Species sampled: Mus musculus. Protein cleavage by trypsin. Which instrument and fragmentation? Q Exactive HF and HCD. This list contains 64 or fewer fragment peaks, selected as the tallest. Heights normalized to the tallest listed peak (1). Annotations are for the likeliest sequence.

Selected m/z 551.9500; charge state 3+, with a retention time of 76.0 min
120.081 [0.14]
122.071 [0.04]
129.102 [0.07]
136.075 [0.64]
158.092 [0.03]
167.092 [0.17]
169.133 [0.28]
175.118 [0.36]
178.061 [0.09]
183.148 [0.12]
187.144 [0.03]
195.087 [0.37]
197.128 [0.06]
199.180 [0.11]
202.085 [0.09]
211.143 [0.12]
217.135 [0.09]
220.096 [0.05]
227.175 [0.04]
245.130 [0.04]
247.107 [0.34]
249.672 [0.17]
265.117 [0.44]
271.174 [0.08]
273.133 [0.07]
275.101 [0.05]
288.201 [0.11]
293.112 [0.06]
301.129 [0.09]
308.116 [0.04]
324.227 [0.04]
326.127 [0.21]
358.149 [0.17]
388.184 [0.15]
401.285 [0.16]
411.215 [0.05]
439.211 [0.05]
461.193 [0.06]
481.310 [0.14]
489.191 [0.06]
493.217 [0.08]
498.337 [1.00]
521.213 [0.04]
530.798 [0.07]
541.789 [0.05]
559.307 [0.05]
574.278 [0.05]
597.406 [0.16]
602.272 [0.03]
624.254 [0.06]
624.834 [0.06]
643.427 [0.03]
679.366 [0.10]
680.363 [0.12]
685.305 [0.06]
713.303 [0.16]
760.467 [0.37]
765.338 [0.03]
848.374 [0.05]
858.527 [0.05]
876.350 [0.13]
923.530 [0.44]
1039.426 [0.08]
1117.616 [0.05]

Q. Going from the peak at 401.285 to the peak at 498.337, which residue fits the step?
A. Here the gap is 97.052, a match for proline (P) with its residue mass of 97.053.

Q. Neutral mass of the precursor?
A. It comes to 1652.828 Da, via (m/z − 1.00728) × 3.

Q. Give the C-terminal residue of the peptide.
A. R, arginine.

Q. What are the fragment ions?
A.
| m/z | ion |
|---|---|
| 175.118 | y1 +R |
| 288.201 | y2 +L |
| 401.285 | y3 +L |
| 498.337 | y4 +P |
| 249.672 | y4^2 |
| 597.406 | y5 +V |
| 760.467 | y6 +Y |
| 923.530 | y7 +Y |
| 530.798 | y8^2 +H |
| 1117.616 | y9 +G |
| 559.307 | y9^2 |
| 624.834 | y10^2 +M |
| 293.112 | b2 +EY |
| 158.092 | y1-NH3 |
| 271.174 | y2-NH3 |
| 481.310 | y4-NH3 |
| 275.101 | b2-H2O |
| 388.184 | b3-H2O |
| 713.303 | b6-H2O |
| 1039.426 | b8-H2O |
| 265.117 | a2 |
| 167.092 | internal GH-CO |
| 169.133 | internal VP-CO |
| 183.148 | internal PL-CO |
| 195.087 | internal GH |
| 197.128 | internal VP |
| 199.180 | internal LL-CO |
| 211.143 | internal PL |
| 217.135 | internal LM-CO |
| 227.175 | internal LL |
| 245.130 | internal LM |
| 273.133 | internal HY-CO |
| 301.129 | internal HY |
| 324.227 | internal PLL |
| 326.127 | internal MGH |
| 358.149 | internal GHY |
| 439.211 | internal LMGH |
| 489.191 | internal MGHY |
| 521.213 | internal GHYY |
| 136.075 | Y immonium |

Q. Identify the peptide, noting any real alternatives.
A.
1. EYLMGHYYVPLLR (99%)

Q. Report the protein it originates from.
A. Ankyrin repeat and LEM domain-containing protein 2 (Ankle2, Q6P1H6), residues 478 to 490.

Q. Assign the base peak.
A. The ion y4 gives the peak at m/z 498.337; it corresponds to the last 4 residues (PLLR), charge 1+.

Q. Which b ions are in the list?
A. b2.

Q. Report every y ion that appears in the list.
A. y1, y2, y3, y4, y5, y6, y7, y8, y9 and y10.